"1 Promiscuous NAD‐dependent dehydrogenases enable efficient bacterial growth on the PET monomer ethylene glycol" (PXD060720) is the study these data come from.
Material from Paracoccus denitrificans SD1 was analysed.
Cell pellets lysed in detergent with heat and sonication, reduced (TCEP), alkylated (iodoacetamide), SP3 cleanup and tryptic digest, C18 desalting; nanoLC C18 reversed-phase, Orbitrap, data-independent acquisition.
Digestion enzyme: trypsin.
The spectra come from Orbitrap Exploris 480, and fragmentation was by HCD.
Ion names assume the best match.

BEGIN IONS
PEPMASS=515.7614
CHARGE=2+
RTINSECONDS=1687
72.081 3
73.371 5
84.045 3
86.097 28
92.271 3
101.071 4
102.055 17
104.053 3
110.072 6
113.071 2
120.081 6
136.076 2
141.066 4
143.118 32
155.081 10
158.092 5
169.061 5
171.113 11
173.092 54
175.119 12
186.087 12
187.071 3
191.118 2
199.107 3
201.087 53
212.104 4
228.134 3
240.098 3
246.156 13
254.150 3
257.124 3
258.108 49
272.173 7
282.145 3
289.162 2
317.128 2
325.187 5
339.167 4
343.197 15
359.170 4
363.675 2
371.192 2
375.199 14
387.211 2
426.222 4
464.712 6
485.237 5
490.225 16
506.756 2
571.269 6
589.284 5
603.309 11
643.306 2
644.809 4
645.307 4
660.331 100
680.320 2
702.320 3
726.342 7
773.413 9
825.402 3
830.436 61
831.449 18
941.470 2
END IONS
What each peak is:
imm. E-H2O	84.045
imm. L/I	86.097
imm. E	102.055
GI-CO internal	143.118
y1-NH3	158.092
EG-H2O internal	169.061
GI internal	171.113
a2	173.092
y1	175.119
EG internal	187.071
b2	201.087
GIG internal	228.134
b3-H2O	240.098
y2	246.156
b3	258.108
a4	343.197
b4	371.192
y3	375.199
y7²⁺	387.211
y4	490.225
precursor-H2O²⁺	506.756
y5	603.309
y6-NH3	643.306
y6	660.331
y7	773.413
y8	830.436
y9-H2O	941.470
Ranked matches:
#1 AEGIGLDEAR - 0.99
Formula: C42H71N13O17
Cleavages seen: 8 of 9
Species: Paracoccus denitrificans
Precursor neutral mass: 1029.508 Da
Probably co-isolated: ANAFGMQVHYHNR/3 at m/z 515.58, with b2 186.087, b3 257.124, y2 289.162, y3 426.222, y4 589.284, y5 726.342